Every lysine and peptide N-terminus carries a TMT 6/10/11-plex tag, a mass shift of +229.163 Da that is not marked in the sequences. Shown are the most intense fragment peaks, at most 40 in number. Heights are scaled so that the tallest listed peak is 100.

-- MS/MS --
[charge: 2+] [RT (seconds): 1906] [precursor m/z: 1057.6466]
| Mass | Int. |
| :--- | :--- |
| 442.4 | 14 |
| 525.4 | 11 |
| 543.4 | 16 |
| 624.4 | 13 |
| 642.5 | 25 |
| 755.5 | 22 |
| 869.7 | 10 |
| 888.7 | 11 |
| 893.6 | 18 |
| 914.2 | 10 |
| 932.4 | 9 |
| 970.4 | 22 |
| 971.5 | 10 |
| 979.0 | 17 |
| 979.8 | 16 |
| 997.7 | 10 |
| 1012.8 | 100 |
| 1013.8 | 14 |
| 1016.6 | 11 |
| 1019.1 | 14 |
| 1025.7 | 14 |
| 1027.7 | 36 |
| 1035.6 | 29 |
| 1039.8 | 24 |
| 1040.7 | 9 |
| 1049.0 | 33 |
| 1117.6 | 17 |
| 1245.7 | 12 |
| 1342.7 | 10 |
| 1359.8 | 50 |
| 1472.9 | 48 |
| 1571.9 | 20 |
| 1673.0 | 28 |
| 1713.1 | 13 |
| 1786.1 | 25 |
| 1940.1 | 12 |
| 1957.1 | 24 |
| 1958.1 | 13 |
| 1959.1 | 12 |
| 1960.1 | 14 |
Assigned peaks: 888.7 y5 | 1016.6 y6 | 1117.6 y7 | 1245.7 y8 | 1359.8 y9 | 1472.9 y10 | 1571.9 y11 | 1673.0 y12 | 1786.1 y13 | 893.6 y13^2 | 442.4 b2 | 543.4 b3 | 642.5 b4 | 755.5 b5 | 869.7 b6 | 997.7 b7 | 1713.1 b11 | 914.2 b12^2 | 1940.1 b13 | 1342.7 y9-NH3 | 525.4 b3-H2O | 624.4 b4-H2O | 1049.0 prec-H2O^2
Best hit: VLTVINQTQKENLR, confident, 99%
Molecular formula: C87[13C]8H166N24[15N]2O27
Monoisotopic mass: 2113.2625 Da
Share of listed intensity explained: 54%
Bond coverage: 12 of 13
Protein's organism: Homo sapiens
Precursor neutral mass: 2113.279 Da
Order not shown by the fragments: K10-E11

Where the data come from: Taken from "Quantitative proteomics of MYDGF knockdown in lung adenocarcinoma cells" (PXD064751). Species of origin: Homo sapiens. The proteins underwent trypsin digestion. Recorded with CID fragmentation (instrument: Orbitrap Fusion Lumos). Fragment tolerance: 0.5 m/z.